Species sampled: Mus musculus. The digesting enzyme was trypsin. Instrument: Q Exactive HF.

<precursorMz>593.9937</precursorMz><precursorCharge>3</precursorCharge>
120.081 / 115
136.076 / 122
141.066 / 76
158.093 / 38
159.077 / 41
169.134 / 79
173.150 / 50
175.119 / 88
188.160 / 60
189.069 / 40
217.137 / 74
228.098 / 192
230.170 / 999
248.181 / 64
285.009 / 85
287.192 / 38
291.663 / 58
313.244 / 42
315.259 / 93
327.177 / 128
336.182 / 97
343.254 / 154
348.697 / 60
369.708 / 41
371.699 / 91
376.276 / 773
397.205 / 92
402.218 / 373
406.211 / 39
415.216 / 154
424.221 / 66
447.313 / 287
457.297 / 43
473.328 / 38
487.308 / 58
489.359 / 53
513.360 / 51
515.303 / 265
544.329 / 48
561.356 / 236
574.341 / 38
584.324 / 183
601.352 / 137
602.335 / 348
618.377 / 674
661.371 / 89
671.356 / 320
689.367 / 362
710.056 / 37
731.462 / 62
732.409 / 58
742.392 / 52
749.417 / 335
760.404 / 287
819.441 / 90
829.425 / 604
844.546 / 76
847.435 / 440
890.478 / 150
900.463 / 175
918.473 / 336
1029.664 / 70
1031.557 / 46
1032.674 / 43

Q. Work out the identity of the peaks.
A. {"376.276": "y1 +K[+229.1629]", "447.313": "y2 +A", "561.356": "y3 +N", "618.377": "y4 +G", "749.417": "y5 +M", "287.192": "b1 +[+229.1629]-G", "402.218": "b2 +D", "515.303": "b3 +L", "602.335": "b4 +S", "689.367": "b5 +S", "760.404": "b6 +A", "847.435": "b7 +S", "918.473": "b8 +A", "1031.557": "b9 +I", "544.329": "y3-NH3", "601.352": "y4-NH3", "584.324": "b4-H2O", "671.356": "b5-H2O", "742.392": "b6-H2O", "829.425": "b7-H2O", "900.463": "b8-H2O", "487.308": "a3", "574.341": "a4", "661.371": "a5", "732.409": "a6", "819.441": "a7", "890.478": "a8", "141.066": "SA-H2O internal", "159.077": "SA internal", "189.069": "MG internal", "230.170": "intact tag"}

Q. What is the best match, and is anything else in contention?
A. [+229.1629]-GDLSSASAIMGNAK[+229.1629]
Reliability: near certain
Competing matches: none in contention